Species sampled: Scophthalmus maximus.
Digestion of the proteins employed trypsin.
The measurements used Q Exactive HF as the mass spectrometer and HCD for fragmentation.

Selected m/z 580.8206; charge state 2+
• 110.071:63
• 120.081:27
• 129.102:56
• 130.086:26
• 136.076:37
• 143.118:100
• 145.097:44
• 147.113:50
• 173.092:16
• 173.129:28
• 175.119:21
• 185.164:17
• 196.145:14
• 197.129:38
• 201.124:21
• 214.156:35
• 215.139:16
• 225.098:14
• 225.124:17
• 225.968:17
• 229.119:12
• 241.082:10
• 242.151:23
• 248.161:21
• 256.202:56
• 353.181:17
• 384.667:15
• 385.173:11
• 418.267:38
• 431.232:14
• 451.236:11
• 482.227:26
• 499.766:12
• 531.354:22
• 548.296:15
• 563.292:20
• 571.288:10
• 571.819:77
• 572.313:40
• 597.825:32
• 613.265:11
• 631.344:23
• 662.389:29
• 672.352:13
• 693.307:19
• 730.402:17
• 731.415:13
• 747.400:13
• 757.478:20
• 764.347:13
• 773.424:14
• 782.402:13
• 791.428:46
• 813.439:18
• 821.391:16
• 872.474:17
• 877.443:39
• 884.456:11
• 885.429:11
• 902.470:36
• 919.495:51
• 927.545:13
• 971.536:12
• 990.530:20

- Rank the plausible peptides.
    QLQEMLGLTK (confidence 0.99)

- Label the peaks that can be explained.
  129.102 y1-H2O, 130.086 y1-NH3, 147.113 y1, 214.156 a2, 225.124 b2-NH3, 242.151 b2, 248.161 y2, 353.181 b3-NH3, 418.267 y4, 482.227 b4-NH3, 531.354 y5, 571.819 precursor-H2O²⁺, 572.313 precursor-NH3²⁺, 613.265 b5-NH3, 662.389 y6, 773.424 y7-H2O, 791.428 y7, 902.470 y8-NH3, 919.495 y8